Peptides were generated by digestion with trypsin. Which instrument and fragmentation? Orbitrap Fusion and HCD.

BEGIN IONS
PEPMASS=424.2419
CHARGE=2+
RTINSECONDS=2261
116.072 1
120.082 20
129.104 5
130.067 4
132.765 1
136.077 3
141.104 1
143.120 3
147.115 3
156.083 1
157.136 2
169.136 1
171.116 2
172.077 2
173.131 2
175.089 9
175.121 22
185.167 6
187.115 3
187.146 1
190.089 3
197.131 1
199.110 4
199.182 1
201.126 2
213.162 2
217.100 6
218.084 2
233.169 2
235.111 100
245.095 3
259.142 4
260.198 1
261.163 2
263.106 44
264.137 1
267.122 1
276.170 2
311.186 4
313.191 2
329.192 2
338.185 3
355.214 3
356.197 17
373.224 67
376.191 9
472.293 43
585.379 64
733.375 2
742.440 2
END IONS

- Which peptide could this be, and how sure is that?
  1. DFLVPTR | very high, 99%

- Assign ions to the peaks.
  [(175.121, "y1"), (276.170, "y2"), (373.224, "y3"), (472.293, "y4"), (585.379, "y5"), (263.106, "b2"), (376.191, "b3"), (259.142, "y2-NH3"), (355.214, "y3-H2O"), (356.197, "y3-NH3"), (245.095, "b2-H2O"), (235.111, "a2"), (169.136, "internal VP-CO"), (171.116, "internal PT-CO"), (185.167, "internal LV-CO"), (197.131, "internal VP"), (199.110, "internal PT"), (213.162, "internal LV"), (233.169, "internal FL-CO"), (261.163, "internal FL"), (120.082, "immonium F")]

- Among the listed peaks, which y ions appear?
  y1, y2, y3, y4 and y5.